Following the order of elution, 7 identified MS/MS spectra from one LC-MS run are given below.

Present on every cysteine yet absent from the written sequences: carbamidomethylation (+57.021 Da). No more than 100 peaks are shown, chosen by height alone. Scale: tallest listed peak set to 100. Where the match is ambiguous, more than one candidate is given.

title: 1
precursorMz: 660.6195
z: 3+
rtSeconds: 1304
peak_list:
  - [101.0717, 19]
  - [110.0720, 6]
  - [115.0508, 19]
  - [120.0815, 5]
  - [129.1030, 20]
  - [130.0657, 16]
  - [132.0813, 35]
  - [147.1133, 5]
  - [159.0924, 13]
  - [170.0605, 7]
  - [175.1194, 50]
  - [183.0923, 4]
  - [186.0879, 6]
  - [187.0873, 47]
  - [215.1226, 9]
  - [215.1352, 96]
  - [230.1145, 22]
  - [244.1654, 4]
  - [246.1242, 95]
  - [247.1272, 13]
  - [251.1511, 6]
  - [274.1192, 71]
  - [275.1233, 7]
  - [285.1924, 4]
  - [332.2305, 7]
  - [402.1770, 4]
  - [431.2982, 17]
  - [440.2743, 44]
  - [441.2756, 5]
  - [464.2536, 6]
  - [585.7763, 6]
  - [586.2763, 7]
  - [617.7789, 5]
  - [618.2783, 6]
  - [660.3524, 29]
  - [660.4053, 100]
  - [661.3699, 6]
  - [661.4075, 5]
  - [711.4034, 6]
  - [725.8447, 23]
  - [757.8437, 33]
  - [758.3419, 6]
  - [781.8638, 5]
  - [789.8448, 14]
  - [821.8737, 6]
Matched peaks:
- 175.1194: y1
- 440.2743: y3
- 711.4034: y5
- 617.7789: y10(2+)
- 789.8448: y14(2+)
- 274.1192: b2
- 402.1770: b3
- 585.7763: y10-CH4SO(2+)
- 757.8437: y14-CH4SO(2+)
- 246.1242: a2
- 115.0508: int GG
- 186.0879: int QG
- 230.1145: int GTA
- 101.0717: imm. Q
- 110.0720: imm. H
- 159.0924: imm. W
- 247.1272: a2 isotope
- 275.1233: b2 isotope
- 441.2756: y3 isotope
- 586.2763: y10-CH4SO(2+) isotope
- 618.2783: y10(2+) isotope
- 758.3419: y14-CH4SO(2+) isotope
Proposed peptide: SWQGTADGGM[Oxidation]M[Oxidation]DRDHKR
Confidence in the match: 0.90
Other possibilities: none close
Modifications: oxidation on M10 and oxidation on M11; Matched intensity: 50%

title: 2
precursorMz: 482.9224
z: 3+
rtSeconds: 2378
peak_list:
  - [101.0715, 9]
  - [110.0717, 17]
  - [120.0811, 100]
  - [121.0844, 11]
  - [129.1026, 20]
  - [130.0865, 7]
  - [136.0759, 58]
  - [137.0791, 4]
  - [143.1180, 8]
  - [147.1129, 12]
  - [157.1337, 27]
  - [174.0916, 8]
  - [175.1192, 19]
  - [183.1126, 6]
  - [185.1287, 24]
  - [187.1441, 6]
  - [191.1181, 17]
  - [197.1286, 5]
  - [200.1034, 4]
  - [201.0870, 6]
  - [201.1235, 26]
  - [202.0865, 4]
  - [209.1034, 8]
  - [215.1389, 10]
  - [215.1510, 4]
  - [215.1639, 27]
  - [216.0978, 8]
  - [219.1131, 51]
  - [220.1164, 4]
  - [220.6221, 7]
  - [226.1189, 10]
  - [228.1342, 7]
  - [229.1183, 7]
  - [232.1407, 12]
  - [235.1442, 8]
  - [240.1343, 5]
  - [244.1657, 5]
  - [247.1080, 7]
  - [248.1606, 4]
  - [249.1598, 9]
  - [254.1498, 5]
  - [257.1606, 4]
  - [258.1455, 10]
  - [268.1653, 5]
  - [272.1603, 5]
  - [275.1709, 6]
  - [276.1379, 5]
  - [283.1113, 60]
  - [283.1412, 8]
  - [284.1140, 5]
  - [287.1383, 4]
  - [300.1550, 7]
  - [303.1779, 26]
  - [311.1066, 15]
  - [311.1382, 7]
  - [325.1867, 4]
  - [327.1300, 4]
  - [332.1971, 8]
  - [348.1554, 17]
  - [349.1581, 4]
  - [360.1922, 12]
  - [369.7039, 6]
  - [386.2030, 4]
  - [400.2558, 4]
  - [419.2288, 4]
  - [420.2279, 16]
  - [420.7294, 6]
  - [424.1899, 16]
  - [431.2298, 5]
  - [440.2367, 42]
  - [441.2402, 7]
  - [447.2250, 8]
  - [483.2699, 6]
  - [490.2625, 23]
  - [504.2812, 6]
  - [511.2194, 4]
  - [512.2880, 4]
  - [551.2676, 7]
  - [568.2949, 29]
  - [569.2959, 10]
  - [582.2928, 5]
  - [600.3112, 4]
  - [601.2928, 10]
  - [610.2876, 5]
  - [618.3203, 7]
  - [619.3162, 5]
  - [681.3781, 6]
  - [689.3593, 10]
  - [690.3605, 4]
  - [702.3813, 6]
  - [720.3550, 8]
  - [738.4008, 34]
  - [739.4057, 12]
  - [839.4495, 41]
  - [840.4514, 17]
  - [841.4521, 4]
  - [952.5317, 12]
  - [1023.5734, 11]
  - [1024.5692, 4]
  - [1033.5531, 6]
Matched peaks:
- 175.1192: y1
- 232.1407: y2
- 303.1779: y3
- 440.2367: y4
- 220.6221: y4(2+)
- 568.2949: y5
- 681.3781: y6
- 738.4008: y7
- 369.7039: y7(2+)
- 839.4495: y8
- 420.2279: y8(2+)
- 952.5317: y9
- 1023.5734: y10
- 512.2880: y10(2+)
- 311.1066: b2
- 424.1899: b3
- 551.2676: y5-NH3
- 276.1379: y5-NH3(2+)
- 247.1080: b2-CH4SO
- 360.1922: b3-CH4SO
- 431.2298: b4-CH4SO
- 702.3813: b7-CH4SO
- 283.1113: a2
- 254.1498: int LTG-H2O
- 272.1603: int LTG
- 101.0715: imm. Q
- 110.0717: imm. H
- 136.0759: imm. Y
- 137.0791: imm. Y isotope
- 284.1140: a2 isotope
- 420.7294: y8(2+) isotope
- 441.2402: y4 isotope
- 569.2959: y5 isotope
- 739.4057: y7 isotope
- 840.4514: y8 isotope
- 841.4521: y8 2nd isotope
- 1024.5692: y10 isotope
Proposed peptide: M[Oxidation]YIALTGLQHAGR
Confidence in the match: 0.99
Other possibilities: none close
Modifications: oxidation on M1; Matched intensity: 46%

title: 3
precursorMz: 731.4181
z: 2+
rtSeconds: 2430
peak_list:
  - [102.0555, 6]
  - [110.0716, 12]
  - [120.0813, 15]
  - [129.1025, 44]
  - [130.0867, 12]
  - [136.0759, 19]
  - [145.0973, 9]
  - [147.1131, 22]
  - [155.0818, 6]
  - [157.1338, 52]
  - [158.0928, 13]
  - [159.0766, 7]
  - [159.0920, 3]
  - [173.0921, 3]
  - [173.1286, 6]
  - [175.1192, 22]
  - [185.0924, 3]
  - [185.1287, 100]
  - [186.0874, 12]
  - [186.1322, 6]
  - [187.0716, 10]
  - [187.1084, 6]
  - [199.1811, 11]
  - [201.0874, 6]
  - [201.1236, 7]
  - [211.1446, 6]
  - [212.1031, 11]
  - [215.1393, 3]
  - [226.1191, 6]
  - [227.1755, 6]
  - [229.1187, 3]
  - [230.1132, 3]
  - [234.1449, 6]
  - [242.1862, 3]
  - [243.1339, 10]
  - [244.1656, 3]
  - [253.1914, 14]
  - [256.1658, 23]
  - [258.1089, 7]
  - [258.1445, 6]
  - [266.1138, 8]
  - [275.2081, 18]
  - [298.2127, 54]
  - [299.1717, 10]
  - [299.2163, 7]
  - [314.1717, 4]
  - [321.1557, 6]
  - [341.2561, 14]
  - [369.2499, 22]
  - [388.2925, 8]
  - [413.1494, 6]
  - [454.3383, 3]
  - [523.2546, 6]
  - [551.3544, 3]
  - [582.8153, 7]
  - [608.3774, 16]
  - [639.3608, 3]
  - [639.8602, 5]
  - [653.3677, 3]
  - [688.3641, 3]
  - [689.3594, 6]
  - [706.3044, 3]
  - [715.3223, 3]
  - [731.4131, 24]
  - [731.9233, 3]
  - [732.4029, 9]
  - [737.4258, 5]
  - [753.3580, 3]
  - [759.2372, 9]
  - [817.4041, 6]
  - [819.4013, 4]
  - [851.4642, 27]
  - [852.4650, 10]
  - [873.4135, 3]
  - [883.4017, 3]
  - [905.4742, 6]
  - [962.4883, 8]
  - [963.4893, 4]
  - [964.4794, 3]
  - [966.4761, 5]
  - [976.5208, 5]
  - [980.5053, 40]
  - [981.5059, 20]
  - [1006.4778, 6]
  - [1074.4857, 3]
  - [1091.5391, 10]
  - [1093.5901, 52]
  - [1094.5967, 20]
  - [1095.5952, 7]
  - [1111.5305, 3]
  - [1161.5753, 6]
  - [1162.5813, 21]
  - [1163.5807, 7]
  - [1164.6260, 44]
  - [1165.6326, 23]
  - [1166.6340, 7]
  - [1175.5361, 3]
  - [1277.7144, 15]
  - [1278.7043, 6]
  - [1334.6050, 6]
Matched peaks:
- 147.1131: y1
- 275.2081: y2
- 388.2925: y3
- 551.3544: y4
- 608.3774: y5
- 737.4258: y6
- 851.4642: y7
- 980.5053: y8
- 1093.5901: y9
- 1164.6260: y10
- 582.8153: y10(2+)
- 1277.7144: y11
- 639.3608: y11(2+)
- 185.1287: b2
- 298.2127: b3
- 369.2499: b4
- 129.1025: y1-H2O
- 130.0867: y1-NH3
- 962.4883: y8-H2O
- 157.1338: a2
- 341.2561: a4
- 159.0766: int EG-CO
- 187.0716: int EG
- 215.1393: int LE-CO
- 242.1862: int IK
- 243.1339: int LE
- 256.1658: int ALA
- 314.1717: int ALE
- 102.0555: imm. E
- 136.0759: imm. Y
- 186.1322: b2 isotope
- 299.2163: b3 isotope
- 852.4650: y7 isotope
- 963.4893: y8-H2O isotope
- 981.5059: y8 isotope
- 1094.5967: y9 isotope
- 1095.5952: y9 2nd isotope
- 1165.6326: y10 isotope
- 1166.6340: y10 2nd isotope
Proposed peptide: LALALENEGYIKK
Confidence in the match: 0.99
Other possibilities: none close
Modifications: none; Matched intensity: 64%

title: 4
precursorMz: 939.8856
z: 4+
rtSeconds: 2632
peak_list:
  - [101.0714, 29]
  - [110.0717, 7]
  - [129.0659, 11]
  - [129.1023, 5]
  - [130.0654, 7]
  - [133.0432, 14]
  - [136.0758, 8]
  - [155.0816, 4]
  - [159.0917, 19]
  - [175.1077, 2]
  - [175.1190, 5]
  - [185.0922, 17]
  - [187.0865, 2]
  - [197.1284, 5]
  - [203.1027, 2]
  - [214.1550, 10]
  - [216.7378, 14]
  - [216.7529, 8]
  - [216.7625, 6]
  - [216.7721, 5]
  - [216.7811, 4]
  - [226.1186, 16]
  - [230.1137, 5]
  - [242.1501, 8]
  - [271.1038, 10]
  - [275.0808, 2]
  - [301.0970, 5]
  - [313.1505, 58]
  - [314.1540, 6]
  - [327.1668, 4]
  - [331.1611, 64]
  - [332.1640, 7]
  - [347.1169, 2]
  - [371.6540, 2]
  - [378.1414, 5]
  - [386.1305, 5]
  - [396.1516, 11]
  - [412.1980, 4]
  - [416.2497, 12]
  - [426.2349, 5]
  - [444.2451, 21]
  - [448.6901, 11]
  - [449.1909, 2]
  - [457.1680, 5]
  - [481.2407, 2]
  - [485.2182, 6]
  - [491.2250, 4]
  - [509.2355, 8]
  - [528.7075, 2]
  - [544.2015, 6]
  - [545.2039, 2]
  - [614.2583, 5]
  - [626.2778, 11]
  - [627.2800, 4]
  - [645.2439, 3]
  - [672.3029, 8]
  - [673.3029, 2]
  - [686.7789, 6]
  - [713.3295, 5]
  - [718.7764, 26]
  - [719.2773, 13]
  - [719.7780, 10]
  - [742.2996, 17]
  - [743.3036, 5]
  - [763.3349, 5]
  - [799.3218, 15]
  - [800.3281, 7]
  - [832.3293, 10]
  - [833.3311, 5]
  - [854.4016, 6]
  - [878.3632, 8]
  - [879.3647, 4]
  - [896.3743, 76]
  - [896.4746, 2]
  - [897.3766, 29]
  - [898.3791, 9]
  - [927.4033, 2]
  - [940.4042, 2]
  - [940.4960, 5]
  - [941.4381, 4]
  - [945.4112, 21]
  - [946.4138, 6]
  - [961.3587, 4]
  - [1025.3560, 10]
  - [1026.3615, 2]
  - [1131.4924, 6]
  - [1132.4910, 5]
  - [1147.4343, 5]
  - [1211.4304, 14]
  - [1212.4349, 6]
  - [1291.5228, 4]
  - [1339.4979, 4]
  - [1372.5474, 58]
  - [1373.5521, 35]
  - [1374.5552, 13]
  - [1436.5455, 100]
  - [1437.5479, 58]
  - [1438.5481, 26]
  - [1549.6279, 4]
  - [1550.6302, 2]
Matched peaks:
- 271.1038: y2
- 386.1305: y3
- 457.1680: y4
- 544.2015: y5
- 645.2439: y6
- 742.2996: y7
- 371.6540: y7(2+)
- 799.3218: y8
- 896.3743: y9
- 448.6901: y9(2+)
- 528.7075: y10(2+)
- 396.1516: b3
- 509.2355: b4
- 672.3029: b5
- 832.3293: b6
- 945.4112: b7
- 1131.4924: b8
- 1291.5228: b9
- 878.3632: y9-H2O
- 378.1414: b3-H2O
- 491.2250: b4-H2O
- 927.4033: b7-H2O
- 481.2407: a4
- 230.1137: int GTA
- 110.0717: imm. H
- 133.0432: imm. C(cam)
- 136.0758: imm. Y
- 159.0917: imm. W
- 449.1909: y9(2+) isotope
- 545.2039: y5 isotope
- 673.3029: b5 isotope
- 743.3036: y7 isotope
- 800.3281: y8 isotope
- 833.3311: b6 isotope
- 879.3647: y9-H2O isotope
- 897.3766: y9 isotope
- 898.3791: y9 2nd isotope
- 946.4138: b7 isotope
- 1132.4910: b8 isotope
Proposed peptide: EEHLYCIWCGTAYEDKEDLSSNCPGPTSADHD
Confidence in the match: 0.99
Other possibilities: none close
Modifications: only the fixed ones; Matched intensity: 31%

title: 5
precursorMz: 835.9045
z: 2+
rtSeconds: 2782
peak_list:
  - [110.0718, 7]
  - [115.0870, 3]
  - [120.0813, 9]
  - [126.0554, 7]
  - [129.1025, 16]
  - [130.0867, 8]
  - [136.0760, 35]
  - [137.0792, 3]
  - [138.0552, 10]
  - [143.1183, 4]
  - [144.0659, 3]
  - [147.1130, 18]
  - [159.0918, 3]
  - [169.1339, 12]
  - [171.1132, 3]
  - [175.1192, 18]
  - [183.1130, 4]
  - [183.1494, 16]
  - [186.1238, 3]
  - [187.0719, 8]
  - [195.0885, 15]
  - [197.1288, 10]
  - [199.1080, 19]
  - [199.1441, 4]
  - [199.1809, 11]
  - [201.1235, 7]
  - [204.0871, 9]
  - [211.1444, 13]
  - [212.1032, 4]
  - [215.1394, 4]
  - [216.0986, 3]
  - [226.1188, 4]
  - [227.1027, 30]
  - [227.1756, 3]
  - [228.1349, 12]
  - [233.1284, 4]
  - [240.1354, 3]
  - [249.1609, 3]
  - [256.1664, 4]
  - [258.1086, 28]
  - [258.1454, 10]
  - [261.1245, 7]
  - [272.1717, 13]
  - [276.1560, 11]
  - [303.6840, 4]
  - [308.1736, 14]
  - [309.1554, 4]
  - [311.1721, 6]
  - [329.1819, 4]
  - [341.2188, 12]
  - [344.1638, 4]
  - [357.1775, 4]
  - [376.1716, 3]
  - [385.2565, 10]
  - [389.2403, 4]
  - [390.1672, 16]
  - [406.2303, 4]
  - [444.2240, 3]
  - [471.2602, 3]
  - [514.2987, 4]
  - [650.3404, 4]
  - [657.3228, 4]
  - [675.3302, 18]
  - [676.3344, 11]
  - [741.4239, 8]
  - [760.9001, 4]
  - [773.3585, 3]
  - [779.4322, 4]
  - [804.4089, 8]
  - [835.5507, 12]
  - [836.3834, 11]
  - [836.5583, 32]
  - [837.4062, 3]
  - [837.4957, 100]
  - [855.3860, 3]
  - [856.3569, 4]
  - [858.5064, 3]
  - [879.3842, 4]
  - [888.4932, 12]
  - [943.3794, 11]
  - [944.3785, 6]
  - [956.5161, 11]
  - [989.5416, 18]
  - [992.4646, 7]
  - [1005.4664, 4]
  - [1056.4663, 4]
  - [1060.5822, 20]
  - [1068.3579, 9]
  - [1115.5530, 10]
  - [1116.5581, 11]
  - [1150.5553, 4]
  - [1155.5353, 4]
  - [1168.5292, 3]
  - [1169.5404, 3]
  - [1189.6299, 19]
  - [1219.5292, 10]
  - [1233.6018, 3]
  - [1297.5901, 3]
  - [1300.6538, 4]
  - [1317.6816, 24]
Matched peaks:
- 147.1130: y1
- 276.1560: y2
- 389.2403: y3
- 211.1444: b2
- 129.1025: y1-H2O
- 130.0867: y1-NH3
- 258.1454: y2-H2O
- 183.1494: a2
- 136.0760: imm. Y
- 137.0792: imm. Y isotope
Proposed peptide: LPVM[Oxidation]M[Oxidation]DEALSYLEK
Confidence in the match: 0.90
Other possibilities: none close
Modifications: oxidation on M4 and oxidation on M5; Matched intensity: 14%

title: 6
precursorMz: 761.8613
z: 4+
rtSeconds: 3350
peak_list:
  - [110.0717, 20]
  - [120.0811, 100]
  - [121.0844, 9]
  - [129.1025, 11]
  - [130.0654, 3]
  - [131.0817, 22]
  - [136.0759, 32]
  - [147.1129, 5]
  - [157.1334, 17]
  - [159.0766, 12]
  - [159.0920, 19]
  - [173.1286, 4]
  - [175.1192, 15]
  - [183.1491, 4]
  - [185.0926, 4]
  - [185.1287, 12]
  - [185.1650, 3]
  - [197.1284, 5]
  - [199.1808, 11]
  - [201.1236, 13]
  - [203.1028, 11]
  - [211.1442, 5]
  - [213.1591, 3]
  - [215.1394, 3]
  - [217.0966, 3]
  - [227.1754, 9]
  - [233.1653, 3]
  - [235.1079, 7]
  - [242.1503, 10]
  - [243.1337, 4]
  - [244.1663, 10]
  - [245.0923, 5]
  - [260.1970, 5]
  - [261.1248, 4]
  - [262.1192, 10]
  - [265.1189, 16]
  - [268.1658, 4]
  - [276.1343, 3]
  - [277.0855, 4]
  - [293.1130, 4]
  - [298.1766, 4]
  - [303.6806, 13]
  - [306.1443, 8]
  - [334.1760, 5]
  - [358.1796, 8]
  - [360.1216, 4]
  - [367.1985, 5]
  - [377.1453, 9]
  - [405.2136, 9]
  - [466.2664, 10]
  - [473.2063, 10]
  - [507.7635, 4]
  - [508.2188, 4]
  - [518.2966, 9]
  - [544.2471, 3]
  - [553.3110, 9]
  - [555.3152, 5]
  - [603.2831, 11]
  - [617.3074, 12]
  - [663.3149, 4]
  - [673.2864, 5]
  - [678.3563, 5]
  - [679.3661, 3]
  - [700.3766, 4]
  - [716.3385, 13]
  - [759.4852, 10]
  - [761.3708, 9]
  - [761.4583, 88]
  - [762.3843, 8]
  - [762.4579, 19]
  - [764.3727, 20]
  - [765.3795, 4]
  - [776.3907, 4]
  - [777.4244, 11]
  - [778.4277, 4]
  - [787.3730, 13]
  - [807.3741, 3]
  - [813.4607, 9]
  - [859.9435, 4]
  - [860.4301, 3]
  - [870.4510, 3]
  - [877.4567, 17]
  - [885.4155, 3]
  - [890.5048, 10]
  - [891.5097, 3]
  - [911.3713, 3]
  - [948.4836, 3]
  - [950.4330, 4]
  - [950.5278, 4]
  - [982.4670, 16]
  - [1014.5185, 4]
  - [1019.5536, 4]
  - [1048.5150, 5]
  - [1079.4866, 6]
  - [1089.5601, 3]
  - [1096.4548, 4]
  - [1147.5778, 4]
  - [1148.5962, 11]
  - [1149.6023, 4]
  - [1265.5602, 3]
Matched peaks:
- 175.1192: y1
- 617.3074: y5
- 764.3727: y6
- 877.4567: y7
- 1014.5185: y8
- 507.7635: y8(2+)
- 948.4836: y15(2+)
- 159.0766: b2
- 306.1443: b3
- 553.3110: y5-CH4SO
- 700.3766: y6-CH4SO
- 813.4607: y7-CH4SO
- 860.4301: y7-NH3
- 131.0817: a2
- 377.1453: int FND
- 110.0717: imm. H
- 120.0811: imm. F
- 159.0920: imm. W
- 121.0844: imm. F isotope
- 765.3795: y6 isotope
Proposed peptide: SAFNDWFSGHLNFQIEHHLFPTM[Oxidation]PR
Confidence in the match: 0.90
Other possibilities: none close
Modifications: oxidation on M23; Matched intensity: 32%

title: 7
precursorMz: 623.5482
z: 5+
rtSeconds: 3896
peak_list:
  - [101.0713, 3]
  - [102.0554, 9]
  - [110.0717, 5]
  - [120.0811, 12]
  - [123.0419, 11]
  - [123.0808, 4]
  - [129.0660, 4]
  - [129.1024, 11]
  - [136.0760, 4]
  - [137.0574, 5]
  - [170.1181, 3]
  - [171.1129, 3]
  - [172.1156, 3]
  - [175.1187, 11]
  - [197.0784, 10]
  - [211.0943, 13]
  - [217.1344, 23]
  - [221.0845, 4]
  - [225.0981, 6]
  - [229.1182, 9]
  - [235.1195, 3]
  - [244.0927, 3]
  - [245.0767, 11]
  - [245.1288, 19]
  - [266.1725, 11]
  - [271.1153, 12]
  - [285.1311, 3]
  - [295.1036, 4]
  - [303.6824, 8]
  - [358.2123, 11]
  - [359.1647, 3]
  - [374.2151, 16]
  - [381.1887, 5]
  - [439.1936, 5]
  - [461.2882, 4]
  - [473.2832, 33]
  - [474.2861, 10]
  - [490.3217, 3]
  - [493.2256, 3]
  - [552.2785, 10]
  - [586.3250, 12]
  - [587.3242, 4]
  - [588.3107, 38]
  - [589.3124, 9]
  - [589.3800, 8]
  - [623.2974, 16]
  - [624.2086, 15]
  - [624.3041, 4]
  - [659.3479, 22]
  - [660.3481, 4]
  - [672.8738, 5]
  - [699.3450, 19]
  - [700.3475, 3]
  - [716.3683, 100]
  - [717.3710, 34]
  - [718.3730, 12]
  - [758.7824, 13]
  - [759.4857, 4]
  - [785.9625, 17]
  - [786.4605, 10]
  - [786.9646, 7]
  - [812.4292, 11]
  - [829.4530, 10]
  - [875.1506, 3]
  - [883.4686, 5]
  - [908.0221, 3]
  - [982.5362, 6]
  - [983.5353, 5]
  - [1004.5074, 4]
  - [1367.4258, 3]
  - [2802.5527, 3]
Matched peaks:
- 175.1187: y1
- 374.2151: y3
- 473.2832: y4
- 588.3107: y5
- 659.3479: y6
- 716.3683: y7
- 829.4530: y8
- 225.0981: b2
- 439.1936: b4
- 552.2785: b5
- 699.3450: b6
- 812.4292: b7
- 883.4686: b8
- 982.5362: b9
- 672.8738: b12(2+)
- 785.9625: b14(2+)
- 908.0221: b16(2+)
- 211.0943: b4-H2O(2+)
- 129.0660: int GA
- 171.1129: int AV
- 217.1344: int PF-CO
- 229.1182: int LD
- 235.1195: int PH
- 244.0927: int GAD
- 245.0767: int DE
- 245.1288: int PF
- 358.2123: int IPF
- 461.2882: int PHII
- 586.3250: int PFILD
- 101.0713: imm. Q
- 102.0554: imm. E
- 110.0717: imm. H
- 120.0811: imm. F
- 474.2861: y4 isotope
- 587.3242: int PFILD isotope
- 589.3124: y5 isotope
- 660.3481: y6 isotope
- 700.3475: b6 isotope
- 717.3710: y7 isotope
- 718.3730: y7 2nd isotope
- 786.4605: b14(2+) isotope
- 786.9646: b14(2+) 2nd isotope
- 983.5353: b9 isotope
Proposed peptide: HSDVLFLAVKPHIIPFILDEIGADVQAR
Confidence in the match: 0.99
Other possibilities: none close
Modifications: none; Matched intensity: 76%

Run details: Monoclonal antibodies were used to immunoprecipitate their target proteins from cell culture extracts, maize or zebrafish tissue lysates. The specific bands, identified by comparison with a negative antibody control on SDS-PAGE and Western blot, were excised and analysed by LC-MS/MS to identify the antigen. Sample details: material: SDS-PAGE gel band of immunoprecipitate; treatment: immunoprecipitation with monoclonal antibody; extract: antibody pull-down, in-gel digest. The digestion used trypsin. Frag. method: HCD.